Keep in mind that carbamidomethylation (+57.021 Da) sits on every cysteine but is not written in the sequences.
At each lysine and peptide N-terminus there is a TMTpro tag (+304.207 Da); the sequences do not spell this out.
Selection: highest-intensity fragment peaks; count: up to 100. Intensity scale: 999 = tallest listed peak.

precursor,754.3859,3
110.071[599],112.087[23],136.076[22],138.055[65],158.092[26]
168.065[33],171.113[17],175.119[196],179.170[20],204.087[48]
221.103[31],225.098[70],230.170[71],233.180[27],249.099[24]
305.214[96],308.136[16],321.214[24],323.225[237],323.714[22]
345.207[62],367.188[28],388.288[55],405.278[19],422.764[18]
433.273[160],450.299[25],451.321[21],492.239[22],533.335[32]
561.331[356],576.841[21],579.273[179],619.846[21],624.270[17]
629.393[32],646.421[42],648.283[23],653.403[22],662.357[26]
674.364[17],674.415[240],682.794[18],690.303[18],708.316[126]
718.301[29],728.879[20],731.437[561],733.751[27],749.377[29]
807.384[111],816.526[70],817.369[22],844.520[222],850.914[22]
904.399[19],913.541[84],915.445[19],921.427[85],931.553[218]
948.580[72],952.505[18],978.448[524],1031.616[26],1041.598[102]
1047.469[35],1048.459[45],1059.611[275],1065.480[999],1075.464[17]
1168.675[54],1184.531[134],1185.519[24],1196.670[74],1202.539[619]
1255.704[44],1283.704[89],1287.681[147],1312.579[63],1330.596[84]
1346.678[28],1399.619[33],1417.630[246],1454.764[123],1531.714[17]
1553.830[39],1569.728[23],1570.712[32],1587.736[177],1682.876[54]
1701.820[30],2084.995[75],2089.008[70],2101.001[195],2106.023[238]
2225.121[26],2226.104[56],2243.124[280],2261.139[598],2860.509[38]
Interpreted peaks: y10 1065.480, y11 1202.539, immonium H 110.071, precursor 2261.139, b4 731.437, y9 978.448, b2 561.331, b7 1059.611, y13 1417.630, b3 674.415, b5 844.520, b6 931.553, y1 175.119, y5 579.273, y15 1587.736, b1 433.273, y11-H2O 1184.531, y6 708.316, b11 1454.764, y7 807.384, b7-H2O 1041.598, tag ion 305.214, b9 1283.704, y8 921.427, b6-H2O 913.541, y12 1330.596, b8 1196.670, HS internal 225.098, a5 816.526, y12-H2O 1312.579, b13 1682.876, a8 1168.675, y10-NH3 1048.459, a9 1255.704, a3 646.421, b12 1553.830, y10-H2O 1047.469, y13-H2O 1399.619, a2 533.335, y15-NH3 1570.712, a7 1031.616, y1-NH3 158.092, b10-NH3(2+) 662.357, y11-NH3 1185.519, immonium R-NH3 112.087, y15-H2O 1569.728, y16(2+) 850.914, y4 492.239, a1 405.278, y8-NH3 904.399, y6-H2O 690.303, IG internal 171.113
Suggested sequence: QQIGLSQHSGNVESSTER, 0.99
Mods: only the fixed ones
Chemical formula: C86[13C]7H154N28[15N]2O35
Theoretical neutral mass: 2260.1368 Da
Error: -0.4 ppm
Backbone bonds with an ion: 15 of 17
Neutral mass: 2260.136 Da

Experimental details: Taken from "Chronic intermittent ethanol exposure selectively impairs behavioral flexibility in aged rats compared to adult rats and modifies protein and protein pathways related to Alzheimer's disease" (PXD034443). Taxonomy: Rattus norvegicus. Sample conditions: material: hippocampus; time: young adult (8 weeks old at start); tmt mix: ethanol gavage and water gavage rats; fraction: 18. The sample was digested using trypsin. Measured on Q Exactive HF.